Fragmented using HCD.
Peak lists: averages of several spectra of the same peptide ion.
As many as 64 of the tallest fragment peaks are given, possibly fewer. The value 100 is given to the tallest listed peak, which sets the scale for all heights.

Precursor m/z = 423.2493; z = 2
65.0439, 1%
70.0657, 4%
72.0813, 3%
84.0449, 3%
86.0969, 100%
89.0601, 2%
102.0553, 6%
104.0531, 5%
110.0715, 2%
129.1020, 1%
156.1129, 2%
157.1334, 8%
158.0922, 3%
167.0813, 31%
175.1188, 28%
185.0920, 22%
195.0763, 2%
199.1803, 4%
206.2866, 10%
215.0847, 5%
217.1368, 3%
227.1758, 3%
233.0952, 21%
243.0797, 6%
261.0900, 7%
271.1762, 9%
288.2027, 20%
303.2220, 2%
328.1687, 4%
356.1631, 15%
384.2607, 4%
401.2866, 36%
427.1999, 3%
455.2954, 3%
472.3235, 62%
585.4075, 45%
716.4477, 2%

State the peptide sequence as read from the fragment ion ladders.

Precursor at m/z 423.2493 and 2+, hence neutral mass 844.484 Da.

Here is the y series, read from the C-terminus and starting from water plus a proton (19.018):
y1 175.1188: +156.1010 = R
y2 288.2027: +113.0839 = L/I
y3 401.2866: +113.0839 = L/I
y4 472.3235: +71.0369 = A
y5 585.4075: +113.0840 = L/I
y6 716.4477: +131.0402 = M
Last y ion to MH+: 129.04 = E

The assignment is EMLALIR, and calculation gives its mass as 844.484 Da. Telling L from I takes more than these masses.

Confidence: near certain, 99%
Assigned peaks:
imm E-H2O	84.04
imm L/I	86.10
a(1)	102.06
imm M	104.05
y(1)-NH3	158.09
y(1)	175.12
int(LI-CO)	199.18
int(LI)	227.18
a(2)	233.10
b(2)-H2O	243.08
b(2)	261.09
y(2)-NH3	271.18
y(2)	288.20
b(3)-H2O	356.16
y(3)-NH3	384.26
y(3)	401.29
b(4)-H2O	427.20
y(4)-NH3	455.30
y(4)	472.32
y(5)	585.41
y(6)	716.45